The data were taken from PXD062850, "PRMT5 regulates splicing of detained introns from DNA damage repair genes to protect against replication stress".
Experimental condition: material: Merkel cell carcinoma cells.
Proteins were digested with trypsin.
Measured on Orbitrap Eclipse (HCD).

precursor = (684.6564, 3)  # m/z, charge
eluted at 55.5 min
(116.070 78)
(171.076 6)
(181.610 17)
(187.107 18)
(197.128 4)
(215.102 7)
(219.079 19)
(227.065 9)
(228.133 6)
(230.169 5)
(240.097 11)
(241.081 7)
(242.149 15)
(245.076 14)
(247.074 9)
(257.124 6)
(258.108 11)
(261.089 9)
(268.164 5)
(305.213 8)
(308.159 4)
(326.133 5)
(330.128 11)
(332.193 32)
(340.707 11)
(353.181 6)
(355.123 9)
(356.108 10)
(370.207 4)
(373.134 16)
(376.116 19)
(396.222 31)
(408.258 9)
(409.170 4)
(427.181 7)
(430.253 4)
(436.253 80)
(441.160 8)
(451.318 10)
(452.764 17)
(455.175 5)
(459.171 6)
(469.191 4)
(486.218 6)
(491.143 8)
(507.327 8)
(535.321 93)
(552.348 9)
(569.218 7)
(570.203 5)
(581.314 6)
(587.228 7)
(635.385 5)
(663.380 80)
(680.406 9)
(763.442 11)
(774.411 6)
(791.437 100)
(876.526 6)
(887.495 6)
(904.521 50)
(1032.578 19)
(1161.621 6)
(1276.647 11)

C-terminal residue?
Residue: proline (P).

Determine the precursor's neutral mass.
By the relation M = (m/z − 1.00728) × 3, M is 2050.947 Da.

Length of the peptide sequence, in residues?
Number of residues: 15.

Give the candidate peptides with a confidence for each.
[+304.2071]-MVQQLQEDVDMEDAP
Certainty: 0.99

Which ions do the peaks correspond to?
116.070: y1
187.107: y2
436.253: b1
535.321: b2
663.380: b3
791.437: b4
904.521: b5
1032.578: b6
1161.621: b7
1276.647: b8
774.411: b4-NH3
887.495: b5-NH3
408.258: a1
507.327: a2
635.385: a3
763.442: a4
876.526: a5
215.102: int DV
219.079: int DM-CO
227.065: int ED-H2O
228.133: int VQ
240.097: int QE-H2O
242.149: int QL
245.076: int ED
247.074: int DM
257.124: int QQ
258.108: int QE
261.089: int ME
330.128: int DVD
355.123: int QED-H2O
370.207: int QQL
373.134: int QED
376.116: int DME
459.171: int EDVD
486.218: int LQED
491.143: int DMED
305.213: intact tag

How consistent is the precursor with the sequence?
Expected m/z 684.6577; deviation -1.9 ppm.